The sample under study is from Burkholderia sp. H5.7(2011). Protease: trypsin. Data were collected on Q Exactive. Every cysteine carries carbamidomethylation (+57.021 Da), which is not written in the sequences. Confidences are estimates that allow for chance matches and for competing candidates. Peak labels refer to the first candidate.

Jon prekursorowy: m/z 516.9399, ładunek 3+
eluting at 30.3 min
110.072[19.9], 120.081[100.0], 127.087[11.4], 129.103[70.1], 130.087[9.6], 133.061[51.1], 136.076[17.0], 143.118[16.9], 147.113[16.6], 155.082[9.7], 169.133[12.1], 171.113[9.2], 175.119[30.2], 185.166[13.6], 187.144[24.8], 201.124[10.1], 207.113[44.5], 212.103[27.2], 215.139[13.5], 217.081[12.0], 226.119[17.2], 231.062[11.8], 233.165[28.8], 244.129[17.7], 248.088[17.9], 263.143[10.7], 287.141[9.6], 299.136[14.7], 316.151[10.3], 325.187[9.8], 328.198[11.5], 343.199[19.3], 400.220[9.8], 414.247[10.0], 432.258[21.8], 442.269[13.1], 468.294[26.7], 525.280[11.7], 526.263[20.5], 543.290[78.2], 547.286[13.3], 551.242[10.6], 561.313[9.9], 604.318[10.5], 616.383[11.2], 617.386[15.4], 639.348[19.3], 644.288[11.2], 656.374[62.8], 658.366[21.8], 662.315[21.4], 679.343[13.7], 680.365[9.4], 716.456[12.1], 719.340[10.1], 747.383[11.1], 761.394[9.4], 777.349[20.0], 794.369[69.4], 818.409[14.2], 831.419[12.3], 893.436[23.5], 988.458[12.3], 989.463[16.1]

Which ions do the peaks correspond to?
133.061 (y1 +N), 248.088 (y2 +D), 551.242 (y5 +VGF), 679.343 (y6 +K), 794.369 (y7 +D), 893.436 (y8 +V), 328.198 (b3 +KQA), 543.290 (b5 +SQ), 656.374 (b6 +L), 231.062 (y2-NH3), 662.315 (y6-NH3), 777.349 (y7-NH3), 525.280 (b5-H2O), 526.263 (b5-NH3), 263.143 (b5-H2O^2), 639.348 (b6-NH3), 244.129 (internal DK), 343.199 (internal VDK), 400.220 (internal ASQL), 432.258 (internal KVGF), 442.269 (internal VDKV), 120.081 (imm(F))

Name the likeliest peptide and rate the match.
KQASQLVDKVGFDN - 99%

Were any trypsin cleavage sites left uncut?
Missed cleavages: 2; C-terminal to K1 and K9.

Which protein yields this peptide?
Iron ABC transporter substrate-binding protein (DPR02_12680, A0AAQ0FDE4, Burkholderia cepacia), residues 334 to 347; the same sequence is also encoded elsewhere (other genes: 13).

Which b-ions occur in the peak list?
b3, b5 and b6.

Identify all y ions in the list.
y1, y2, y5, y6, y7 and y8.